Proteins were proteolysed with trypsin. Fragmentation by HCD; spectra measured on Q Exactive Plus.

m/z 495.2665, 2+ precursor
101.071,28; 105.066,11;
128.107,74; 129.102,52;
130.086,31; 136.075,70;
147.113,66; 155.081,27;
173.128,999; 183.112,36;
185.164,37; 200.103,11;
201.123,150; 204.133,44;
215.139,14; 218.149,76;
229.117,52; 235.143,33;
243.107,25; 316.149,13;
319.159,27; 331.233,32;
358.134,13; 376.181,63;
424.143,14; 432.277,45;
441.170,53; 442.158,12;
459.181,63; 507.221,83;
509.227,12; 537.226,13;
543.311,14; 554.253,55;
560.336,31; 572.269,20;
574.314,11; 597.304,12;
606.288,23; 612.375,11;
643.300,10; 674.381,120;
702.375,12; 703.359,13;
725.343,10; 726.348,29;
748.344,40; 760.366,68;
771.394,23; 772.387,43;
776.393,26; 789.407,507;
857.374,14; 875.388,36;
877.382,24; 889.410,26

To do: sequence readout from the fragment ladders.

Charge 2+ and m/z 495.2665 put the neutral mass of the precursor at 988.518 Da.

y series, read from the C-terminus, starting from water plus a proton (19.018):
y1 147.113: +128.095 = K
y2 218.149: +71.036 = A
y3 331.233: +113.084 = L/I
y4 432.277: +101.044 = T
y5 560.336: +128.059 = Q
y6 674.381: +114.045 = N
y7 789.407: +115.026 = D
Final y -> MH+: 200.12 = a gap, perhaps L/I + S, or T + V

b series (read from the N-terminus; start 1.007, a proton):
b2 201.123: +200.116 = a gap, perhaps L/I + S, or T + V
b3 316.149: +115.026 = D
b? 772.387: +456.238 = an unread stretch
Subtract the last b ion from the whole peptide (MH+, less water): 199.13 = a gap, perhaps A + K

The steps fix [200.116]DNQTLAK, where a mass stands for residues that they leave open. Leu and Ile weigh the same, so both are written L.

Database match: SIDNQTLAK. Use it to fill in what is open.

SI weighs 200.116, for the gap of 200.116.
Whole peptide: calculated 988.519 Da, measured 988.518.

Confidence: almost certain, 99%
Ion assignments:
173.128: a2
789.407: y7
201.123: b2
674.381: y6
218.149: y2
147.113: y1
459.181: internal-DNQT
229.117: internal-ID
129.102: y1-H2O
432.277: y4
772.387: b7
183.112: b2-H2O
331.233: y3
560.336: y5
130.086: y1-NH3
101.071: imm. Q
243.107: internal-NQ
771.394: y7-H2O
543.311: y5-NH3
215.139: internal-TL
358.134: internal-DNQ
316.149: b3